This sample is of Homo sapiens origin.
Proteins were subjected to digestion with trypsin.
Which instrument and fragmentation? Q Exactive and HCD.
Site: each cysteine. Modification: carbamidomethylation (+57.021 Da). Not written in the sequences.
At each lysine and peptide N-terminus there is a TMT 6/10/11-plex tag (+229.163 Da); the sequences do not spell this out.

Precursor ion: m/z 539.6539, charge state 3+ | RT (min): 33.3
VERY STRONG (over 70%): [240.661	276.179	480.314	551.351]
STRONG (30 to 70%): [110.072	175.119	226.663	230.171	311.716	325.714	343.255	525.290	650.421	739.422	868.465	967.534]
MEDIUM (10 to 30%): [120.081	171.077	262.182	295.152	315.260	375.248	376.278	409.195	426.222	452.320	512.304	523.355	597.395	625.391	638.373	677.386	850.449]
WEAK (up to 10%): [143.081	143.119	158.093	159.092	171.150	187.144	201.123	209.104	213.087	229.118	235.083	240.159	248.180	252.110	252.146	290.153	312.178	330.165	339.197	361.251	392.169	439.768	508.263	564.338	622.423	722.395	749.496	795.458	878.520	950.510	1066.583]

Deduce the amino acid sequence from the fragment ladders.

The 3+ precursor at m/z 539.6539 corresponds to a neutral mass of 1615.940 Da.

Beginning at water plus a proton (19.018), read the y ions from the C-terminus:
y1 175.119: +156.101 = R
y2 312.178: +137.059 = H
y3 426.222: +114.044 = N
y4 525.290: +99.068 = V
y5 638.373: +113.083 = L/I
y6 739.422: +101.049 = T
y7 868.465: +129.043 = E
y8 967.534: +99.069 = V
What remains between the final y ion and the whole peptide (MH+)? 649.41 = an open gap

b series read N-terminus first; origin at a proton (1.007):
b1 343.255: +342.248 = L/I with the terminal +229.16
b2 480.314: +137.059 = H
b3 551.351: +71.037 = A
b4 650.421: +99.070 = V
b5 749.496: +99.075 = V

The spectrum is assigned to LHAVVETLVNHR, calculated mass 1615.936 Da. Caveat: nothing in these steps tells L from I.

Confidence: 99%
Fragment ions:
* 240.661 = b_2^2+
* 480.314 = b_2
* 551.351 = b_3
* 276.179 = b_3^2+
* 110.072 = immonium H
* 343.255 = b_1
* 739.422 = y_6
* 175.119 = y_1
* 868.465 = y_7
* 650.421 = b_4
* 525.290 = y_4
* 230.171 = whole tag
* 967.534 = y_8
* 325.714 = b_4^2+
* 638.373 = y_5
* 426.222 = y_3
* 315.260 = a_1
* 409.195 = y_3-17
* 523.355 = a_3
* 850.449 = y_7-18
* 452.320 = a_2
* 295.152 = y_2-17
* 375.248 = b_5^2+
* 312.178 = y_2
* 749.496 = b_5
* 252.110 = internal NH
* 229.118 = internal VE
* 622.423 = a_4
* 508.263 = y_4-17
* 950.510 = y_8-17
* 158.093 = y_1-17
* 722.395 = y_6-17
* 439.768 = b_6^2+
* 201.123 = internal VE-28
* 330.165 = internal VET
* 209.104 = internal HA